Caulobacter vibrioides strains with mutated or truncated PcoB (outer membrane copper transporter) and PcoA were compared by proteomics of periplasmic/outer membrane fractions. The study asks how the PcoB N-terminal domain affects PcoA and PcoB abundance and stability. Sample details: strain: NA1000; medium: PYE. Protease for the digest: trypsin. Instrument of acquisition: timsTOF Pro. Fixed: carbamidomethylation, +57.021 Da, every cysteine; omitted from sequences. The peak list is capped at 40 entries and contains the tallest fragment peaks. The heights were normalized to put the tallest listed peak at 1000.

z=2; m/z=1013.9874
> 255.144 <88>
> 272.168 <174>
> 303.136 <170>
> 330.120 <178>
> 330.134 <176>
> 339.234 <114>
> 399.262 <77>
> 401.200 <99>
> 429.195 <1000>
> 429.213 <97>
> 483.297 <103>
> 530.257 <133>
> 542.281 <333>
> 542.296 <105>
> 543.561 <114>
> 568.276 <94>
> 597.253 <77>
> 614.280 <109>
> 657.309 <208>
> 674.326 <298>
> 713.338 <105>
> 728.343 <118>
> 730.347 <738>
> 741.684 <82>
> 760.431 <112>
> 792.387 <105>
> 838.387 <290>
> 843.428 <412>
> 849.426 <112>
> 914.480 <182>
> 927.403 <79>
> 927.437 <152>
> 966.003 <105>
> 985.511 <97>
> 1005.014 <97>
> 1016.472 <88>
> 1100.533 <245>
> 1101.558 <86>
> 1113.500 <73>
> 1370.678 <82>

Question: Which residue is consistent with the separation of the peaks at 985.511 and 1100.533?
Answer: A gap of 115.022 fits aspartate (D), residue mass 115.027.

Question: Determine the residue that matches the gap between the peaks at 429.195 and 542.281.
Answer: A gap of 113.086 fits leucine or isoleucine (L/I), residue mass 113.084.

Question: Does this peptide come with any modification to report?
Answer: Yes; acetylation on the N-terminus.

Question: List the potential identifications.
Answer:
1. (+42.01)-TDAVLDAQADAALGSADGAPR (99%)

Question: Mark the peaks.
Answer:
255.144 → y2-NH3
272.168 → y2
330.134 → b3
401.200 → a4
429.195 → b4
542.281 → b5
568.276 → y6-H2O
657.309 → b6
728.343 → b7
730.347 → y8
838.387 → b8-H2O
843.428 → y9
849.426 → y18²⁺
914.480 → y10
927.437 → b9
985.511 → y11
1100.533 → y12
1113.500 → b11
1370.678 → y15